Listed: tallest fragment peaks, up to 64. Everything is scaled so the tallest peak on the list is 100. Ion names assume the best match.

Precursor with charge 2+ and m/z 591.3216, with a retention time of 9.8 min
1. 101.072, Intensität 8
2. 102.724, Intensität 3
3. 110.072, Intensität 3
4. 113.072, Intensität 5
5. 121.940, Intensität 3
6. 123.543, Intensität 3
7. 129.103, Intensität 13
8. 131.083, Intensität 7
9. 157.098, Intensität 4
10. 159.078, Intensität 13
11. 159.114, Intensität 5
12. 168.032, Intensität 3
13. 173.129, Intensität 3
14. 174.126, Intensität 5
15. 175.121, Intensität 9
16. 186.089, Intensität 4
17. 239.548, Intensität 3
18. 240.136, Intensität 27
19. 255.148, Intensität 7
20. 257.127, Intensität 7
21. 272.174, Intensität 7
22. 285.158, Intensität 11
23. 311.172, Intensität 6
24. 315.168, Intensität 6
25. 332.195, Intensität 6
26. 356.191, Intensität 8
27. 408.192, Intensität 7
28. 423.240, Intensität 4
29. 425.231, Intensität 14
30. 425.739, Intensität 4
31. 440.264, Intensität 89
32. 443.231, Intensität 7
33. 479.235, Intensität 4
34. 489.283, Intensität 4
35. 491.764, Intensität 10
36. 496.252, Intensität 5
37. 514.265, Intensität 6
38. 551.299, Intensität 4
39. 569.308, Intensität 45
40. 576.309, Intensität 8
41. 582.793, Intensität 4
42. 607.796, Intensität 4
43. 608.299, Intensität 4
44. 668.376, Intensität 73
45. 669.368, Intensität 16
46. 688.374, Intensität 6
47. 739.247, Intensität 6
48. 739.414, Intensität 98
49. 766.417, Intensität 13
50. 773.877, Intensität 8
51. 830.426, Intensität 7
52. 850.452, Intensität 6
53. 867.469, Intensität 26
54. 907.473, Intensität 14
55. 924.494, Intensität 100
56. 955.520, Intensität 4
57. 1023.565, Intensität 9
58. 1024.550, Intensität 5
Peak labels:
ion	m/z
y1 +R	175.121
y2 +P	272.174
y4 +PA	440.264
y5 +E	569.308
y6 +V	668.376
y7 +A	739.414
y8 +Q	867.469
y9 +G	924.494
y10 +V	1023.565
b2 +AS	159.078
b4 +VG	315.168
b5 +Q	443.231
b6 +A	514.265
y2-NH3	255.148
y4-NH3	423.240
y5-H2O	551.299
y8-NH3	850.452
y8-H2O 2+	425.231
y9-NH3	907.473
b3-H2O	240.136
b6-H2O	496.252
a2	131.083
VG-CO internal	129.103
VG internal	157.098
GQ internal	186.089
GQA internal	257.127
VGQ internal	285.158
Imm-Q	101.072
Proposed sequence: ASVGQAVEPAPR, 99%
Modified residues: none
Elemental formula: C50H84N16O17
Calculated mass: 1180.6200 Da
Error: +7.3 ppm
Bond coverage: 9 of 11
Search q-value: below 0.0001
Organism: Acididesulfobacillus acetoxydans
Residues whose order the peaks leave open: A1-S2, P9-A10

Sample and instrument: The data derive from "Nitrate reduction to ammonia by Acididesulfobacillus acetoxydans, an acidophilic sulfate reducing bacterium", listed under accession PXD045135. The sample material stems from Acididesulfobacillus acetoxydans. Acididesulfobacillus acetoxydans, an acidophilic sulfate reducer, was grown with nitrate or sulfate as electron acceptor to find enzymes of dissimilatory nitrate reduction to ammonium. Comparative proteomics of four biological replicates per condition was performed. Recorded for this sample: strain: DSM 29876; material: cells; medium: anoxic basal medium with glycerol and yeast extract; time: mid-exponential phase; treatment: sulfate as electron acceptor (20 mM sulfate). The protease here was trypsin. Mass spectrometer: Orbitrap Exploris 480. Fragmentation method: HCD.